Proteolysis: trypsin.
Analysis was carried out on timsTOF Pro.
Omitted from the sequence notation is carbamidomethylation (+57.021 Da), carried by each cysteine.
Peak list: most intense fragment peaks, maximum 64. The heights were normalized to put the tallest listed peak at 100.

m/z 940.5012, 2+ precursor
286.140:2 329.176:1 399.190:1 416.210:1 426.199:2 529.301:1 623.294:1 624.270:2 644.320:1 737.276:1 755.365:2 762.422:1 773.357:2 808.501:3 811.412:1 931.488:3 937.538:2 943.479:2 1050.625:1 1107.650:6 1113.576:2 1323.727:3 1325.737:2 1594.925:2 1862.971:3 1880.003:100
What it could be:
* LGDASLSEGLEQHLLGLK: probable, 90%
Modifications: none | Monoisotopic mass: 1879.0051 Da | Precursor mass error: -9.2 ppm | Explained intensity: 87% | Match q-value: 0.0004 | Measured neutral mass: 1878.988 Da | Stretches of unproven order: L1-D3, S5-L6, Q12-K18
Matched peaks: 286.140 b3; 426.199 b5-H2O; 644.320 b7; 755.365 b8-H2O; 762.422 y14++; 773.357 b8; 808.501 y7; 931.488 precursor-H2O++; 937.538 y8; 943.479 b10; 1050.625 y9; 1107.650 y10; 1323.727 y12; 1880.003 precursor